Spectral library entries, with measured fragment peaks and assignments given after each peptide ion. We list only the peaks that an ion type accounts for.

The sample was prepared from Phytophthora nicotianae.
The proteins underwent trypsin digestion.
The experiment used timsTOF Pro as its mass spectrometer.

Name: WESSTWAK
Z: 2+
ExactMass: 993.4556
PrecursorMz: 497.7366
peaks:
808.39 | 0.946 = y7
790.38 | 0.223 = y7-H2O
679.34 | 1.000 = y6
661.33 | 0.041 = y6-H2O
592.31 | 0.176 = y5
573.23 | 0.054 = b5-H2O
505.28 | 0.049 = y4
404.23 | 0.055 = y3
316.13 | 0.055 = b2
288.14 | 0.049 = a2
Match probability: 0.99